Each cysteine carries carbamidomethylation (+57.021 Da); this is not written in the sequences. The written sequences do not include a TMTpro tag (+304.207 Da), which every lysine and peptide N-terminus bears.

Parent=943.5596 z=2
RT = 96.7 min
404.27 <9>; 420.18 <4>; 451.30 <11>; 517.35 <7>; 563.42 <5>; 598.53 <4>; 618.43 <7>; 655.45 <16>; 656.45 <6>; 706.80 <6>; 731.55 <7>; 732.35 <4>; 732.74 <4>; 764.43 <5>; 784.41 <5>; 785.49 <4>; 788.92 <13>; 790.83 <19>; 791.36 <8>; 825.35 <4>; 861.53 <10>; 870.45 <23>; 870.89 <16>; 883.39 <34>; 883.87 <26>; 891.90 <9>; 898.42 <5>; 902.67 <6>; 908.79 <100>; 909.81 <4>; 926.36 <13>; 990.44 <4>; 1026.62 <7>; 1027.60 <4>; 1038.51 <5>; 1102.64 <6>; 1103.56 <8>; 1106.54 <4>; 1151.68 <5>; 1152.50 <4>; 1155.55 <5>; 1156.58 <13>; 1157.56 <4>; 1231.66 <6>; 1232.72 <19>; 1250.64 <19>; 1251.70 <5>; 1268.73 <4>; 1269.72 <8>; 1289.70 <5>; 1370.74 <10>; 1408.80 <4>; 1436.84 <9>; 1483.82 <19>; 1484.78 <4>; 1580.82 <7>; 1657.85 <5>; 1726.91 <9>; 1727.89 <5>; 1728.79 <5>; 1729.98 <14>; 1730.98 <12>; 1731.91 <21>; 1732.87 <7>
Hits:
#1 VLTIEELEGFK | fairly high
Modifications: only the fixed ones
Calculated mass: 1885.1058 Da
Precursor error: -0.6 ppm
Intensity explained: 19%
Bonds covered: 9 of 10
Taxon: Streptomyces formicae
Residues whose order the peaks leave open: E6-L7
Ions assigned: y1+ 451.30 | y2+ 598.53 | y3+ 655.45 | y4+ 784.41 | y6+ 1026.62 | y7+ 1155.55 | y8+ 1268.73 | b1+ 404.27 | b2+ 517.35 | b3+ 618.43 | b4+ 731.55 | b7+ 1102.64 | b8+ 1231.66 | y8-H2O+ 1250.64 | y3+ iso1 656.45 | b4+ iso1 732.35 | y6+ iso1 1027.60

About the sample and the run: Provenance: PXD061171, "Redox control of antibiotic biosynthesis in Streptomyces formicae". The origin of the sample is Streptomyces formicae. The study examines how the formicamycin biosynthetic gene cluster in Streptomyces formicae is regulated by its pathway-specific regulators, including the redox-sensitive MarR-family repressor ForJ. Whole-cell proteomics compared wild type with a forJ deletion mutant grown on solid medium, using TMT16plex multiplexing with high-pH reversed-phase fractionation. Recorded for this sample: material: whole-cell biomass; medium: SFM agar; time: 5 days growth. For digestion, trypsin was used. Acquired on Orbitrap Eclipse with CID. The fragment scans are low resolution (about ±0.5 m/z).